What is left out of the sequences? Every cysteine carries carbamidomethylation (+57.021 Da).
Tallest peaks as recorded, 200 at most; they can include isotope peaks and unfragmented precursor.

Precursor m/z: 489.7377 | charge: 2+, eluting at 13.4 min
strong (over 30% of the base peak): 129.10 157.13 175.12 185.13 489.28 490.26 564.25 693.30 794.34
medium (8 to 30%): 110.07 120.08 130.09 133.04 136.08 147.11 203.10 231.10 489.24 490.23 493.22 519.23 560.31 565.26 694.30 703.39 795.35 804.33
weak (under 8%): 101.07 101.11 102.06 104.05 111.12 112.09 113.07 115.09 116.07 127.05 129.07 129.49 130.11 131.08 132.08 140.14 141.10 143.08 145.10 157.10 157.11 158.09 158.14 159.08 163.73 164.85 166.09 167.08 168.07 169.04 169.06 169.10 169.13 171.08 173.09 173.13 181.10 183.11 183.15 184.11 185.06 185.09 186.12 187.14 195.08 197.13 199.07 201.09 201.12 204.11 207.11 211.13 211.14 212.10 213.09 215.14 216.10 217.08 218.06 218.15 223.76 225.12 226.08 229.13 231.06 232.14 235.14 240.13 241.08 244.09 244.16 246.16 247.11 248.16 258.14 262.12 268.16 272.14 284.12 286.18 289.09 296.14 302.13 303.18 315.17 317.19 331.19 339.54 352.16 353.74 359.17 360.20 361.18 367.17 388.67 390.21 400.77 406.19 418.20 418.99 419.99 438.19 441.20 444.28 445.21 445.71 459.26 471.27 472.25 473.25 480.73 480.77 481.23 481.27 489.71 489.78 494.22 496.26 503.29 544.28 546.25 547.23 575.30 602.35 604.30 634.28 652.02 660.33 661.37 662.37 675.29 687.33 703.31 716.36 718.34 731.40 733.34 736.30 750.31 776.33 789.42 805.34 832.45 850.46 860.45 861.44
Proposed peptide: ALTEASCAR - 0.99
Chemical formula: C38H67N13O15S
Theoretical neutral mass: 977.4600 Da
Share of listed intensity explained: 45%
Bond coverage: 7 of 8
Protein match: Aminopeptidase (LOC116303662, A0A6P8IQB2)
Precursor neutral mass: 977.461 Da
Identified fragments:
mz,ion
175.12,y1
246.16,y2
406.19,y3
493.22,y4
247.11,y4++
564.25,y5
693.30,y6
794.34,y7
185.13,b2
286.18,b3
157.11,y1-H2O
158.09,y1-NH3
229.13,y2-NH3
546.25,y5-H2O
675.29,y6-H2O
776.33,y7-H2O
388.67,y7-H2O++
445.21,y8-H2O++
268.16,b3-H2O
157.13,a2
480.73,parent-H2O++
481.23,parent-NH3++
131.08,int. AS-CO
159.08,int. AS
173.09,int. EA-CO
187.14,int. LT-CO
197.13,int. LT-H2O
201.09,int. EA
203.10,int. TE-CO
213.09,int. TE-H2O
215.14,int. LT
231.10,int. TE
284.12,int. TEA-H2O
302.13,int. TEA
102.06,Imm-E
112.09,Imm-R-NH3
133.04,Imm-C(cam)
158.14,a2 M+1
204.11,int. TE-CO M+1
445.71,y8-H2O++ M+1
494.22,y4 M+1
565.26,y5 M+1
694.30,y6 M+1
795.35,y7 M+1

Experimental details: The material is from Actinia fragacea. Conditions of this sample: material: nematocysts; extract: SDT buffer protein extract, trypsin digest. The protease here was trypsin. What were the spectra measured on? Q Exactive HF.